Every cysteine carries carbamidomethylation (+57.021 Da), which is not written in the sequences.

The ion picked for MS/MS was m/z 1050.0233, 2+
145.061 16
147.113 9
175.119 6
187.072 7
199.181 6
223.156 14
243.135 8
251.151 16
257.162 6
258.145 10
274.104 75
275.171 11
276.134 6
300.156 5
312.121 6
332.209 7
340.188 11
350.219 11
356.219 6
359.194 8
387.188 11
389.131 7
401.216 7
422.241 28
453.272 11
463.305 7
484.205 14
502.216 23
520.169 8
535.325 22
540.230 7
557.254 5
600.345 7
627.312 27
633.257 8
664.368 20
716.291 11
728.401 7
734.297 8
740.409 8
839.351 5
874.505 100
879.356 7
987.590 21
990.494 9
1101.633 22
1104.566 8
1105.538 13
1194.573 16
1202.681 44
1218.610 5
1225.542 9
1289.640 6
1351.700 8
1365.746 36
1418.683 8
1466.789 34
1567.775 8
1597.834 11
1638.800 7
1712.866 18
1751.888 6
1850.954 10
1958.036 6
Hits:
- SGEIDMTYTNLPIELFQK, very high, 99%
Mods: none
Calculated monoisotopic mass: 2098.0293 Da
Precursor mass error: +1.3 ppm
Explained intensity: 71%
Bond coverage: 15 of 17
Protein match: Periplasmic oligopeptide-binding protein OppA (oppA, A0A6L9JM17)
Location: 266-283
Observed mass: 2098.032 Da
Order not fixed by the main ion series: S1-G2, P12-I13
Identified fragments:
145.061 16 = b2
147.113 9 = y1
175.119 6 = unassigned
187.072 7 = internal-GE
199.181 6 = unassigned
223.156 14 = unassigned
243.135 8 = internal-EI
251.151 16 = unassigned
257.162 6 = y2-H2O
258.145 10 = y2-NH3
274.104 75 = b3
275.171 11 = y2
276.134 6 = internal-FQ
300.156 5 = internal-GEI
312.121 6 = unassigned
332.209 7 = unassigned
340.188 11 = internal-PIE
350.219 11 = unassigned
356.219 6 = internal-IEL
359.194 8 = a4
387.188 11 = b4
389.131 7 = unassigned
401.216 7 = unassigned
422.241 28 = y3
453.272 11 = internal-LPIE
463.305 7 = unassigned
484.205 14 = b5-H2O
502.216 23 = b5
520.169 8 = unassigned
535.325 22 = y4
540.230 7 = unassigned
557.254 5 = unassigned
600.345 7 = internal-PIELF
627.312 27 = unassigned
633.257 8 = b6
664.368 20 = y5
716.291 11 = b7-H2O
728.401 7 = internal-PIELFQ
734.297 8 = unassigned
740.409 8 = unassigned
839.351 5 = unassigned
874.505 100 = y7
879.356 7 = b8-H2O
987.590 21 = y8
990.494 9 = unassigned
1101.633 22 = y9
1104.566 8 = unassigned
1105.538 13 = unassigned
1194.573 16 = unassigned
1202.681 44 = y10
1218.610 5 = unassigned
1225.542 9 = b11
1289.640 6 = unassigned
1351.700 8 = unassigned
1365.746 36 = y11
1418.683 8 = unassigned
1466.789 34 = y12
1567.775 8 = unassigned
1597.834 11 = y13
1638.800 7 = unassigned
1712.866 18 = y14
1751.888 6 = unassigned
1850.954 10 = unassigned
1958.036 6 = unassigned

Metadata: organism=Photorhabdus laumondii. The protease here was trypsin. Run on Q Exactive.